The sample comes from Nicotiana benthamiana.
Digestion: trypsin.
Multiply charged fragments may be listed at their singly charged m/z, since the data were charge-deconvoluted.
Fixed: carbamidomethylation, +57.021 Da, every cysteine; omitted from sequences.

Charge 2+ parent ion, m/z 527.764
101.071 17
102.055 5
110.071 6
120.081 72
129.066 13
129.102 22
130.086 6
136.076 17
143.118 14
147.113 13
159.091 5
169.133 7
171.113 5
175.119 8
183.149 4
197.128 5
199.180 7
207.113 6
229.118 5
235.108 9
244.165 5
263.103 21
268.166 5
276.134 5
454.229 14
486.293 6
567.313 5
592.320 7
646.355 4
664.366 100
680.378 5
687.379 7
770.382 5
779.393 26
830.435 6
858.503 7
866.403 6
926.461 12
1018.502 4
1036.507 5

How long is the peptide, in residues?
Residue count: 10.

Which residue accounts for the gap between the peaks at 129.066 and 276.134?
Peak-to-peak difference 147.068; matches phenylalanine (F), residue mass 147.068.

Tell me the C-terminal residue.
K, lysine.

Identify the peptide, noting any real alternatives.
GAFDPLGYSK
P(correct): 0.99

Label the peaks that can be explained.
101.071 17 a2
102.055 5 unassigned
110.071 6 unassigned
120.081 72 imm F
129.066 13 b2
129.102 22 y1-18
130.086 6 y1-17
136.076 17 imm Y
143.118 14 internal LG-28
147.113 13 y1
159.091 5 unassigned
169.133 7 unassigned
171.113 5 internal LG
175.119 8 unassigned
183.149 4 unassigned
197.128 5 unassigned
199.180 7 unassigned
207.113 6 unassigned
229.118 5 unassigned
235.108 9 internal FD-28
244.165 5 unassigned
263.103 21 internal FD
268.166 5 internal PLG
276.134 5 b3
454.229 14 y4
486.293 6 unassigned
567.313 5 y5
592.320 7 unassigned
646.355 4 y6-18
664.366 100 y6
680.378 5 unassigned
687.379 7 unassigned
770.382 5 unassigned
779.393 26 y7
830.435 6 unassigned
858.503 7 unassigned
866.403 6 unassigned
926.461 12 y8
1018.502 4 unassigned
1036.507 5 unassigned